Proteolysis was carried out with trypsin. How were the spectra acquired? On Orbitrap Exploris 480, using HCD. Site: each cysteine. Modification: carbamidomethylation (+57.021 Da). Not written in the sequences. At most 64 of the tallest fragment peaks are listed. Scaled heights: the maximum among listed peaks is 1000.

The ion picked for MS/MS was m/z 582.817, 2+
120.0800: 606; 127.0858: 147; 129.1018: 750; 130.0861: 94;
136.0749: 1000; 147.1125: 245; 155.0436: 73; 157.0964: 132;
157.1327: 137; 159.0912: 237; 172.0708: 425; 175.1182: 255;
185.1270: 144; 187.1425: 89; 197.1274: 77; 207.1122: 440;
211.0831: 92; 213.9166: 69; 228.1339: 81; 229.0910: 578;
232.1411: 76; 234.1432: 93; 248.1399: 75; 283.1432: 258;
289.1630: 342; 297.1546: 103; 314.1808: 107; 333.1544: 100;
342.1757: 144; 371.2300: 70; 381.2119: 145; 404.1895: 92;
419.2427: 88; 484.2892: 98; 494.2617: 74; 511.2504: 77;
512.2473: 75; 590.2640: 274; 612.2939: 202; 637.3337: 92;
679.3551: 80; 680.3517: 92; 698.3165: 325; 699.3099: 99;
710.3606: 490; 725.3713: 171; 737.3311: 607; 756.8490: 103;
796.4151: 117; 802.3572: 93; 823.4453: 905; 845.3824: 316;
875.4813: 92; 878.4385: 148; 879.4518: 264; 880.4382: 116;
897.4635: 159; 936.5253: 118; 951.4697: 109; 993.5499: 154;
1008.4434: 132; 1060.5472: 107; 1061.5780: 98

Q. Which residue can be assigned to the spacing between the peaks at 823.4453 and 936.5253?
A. The gap amounts to 113.0800; the matching residue is leucine or isoleucine (L/I) at residue mass 113.0841.

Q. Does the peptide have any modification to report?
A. No.

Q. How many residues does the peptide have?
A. It has 10 residues.

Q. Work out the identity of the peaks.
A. Y immonium (136.07), b2-17 (155.04), b2 (172.07), y1 (175.12), b3-18 (211.08), GGI internal (228.13), b3 (229.09), a4 (314.18), b4 (342.18), y3 (419.24), y5 (710.36), y6 (823.45), y7 (936.53), y8 (993.55)

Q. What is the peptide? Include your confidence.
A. NGGILQYMIR
Posterior probability: 0.90
Alternatives: none in contention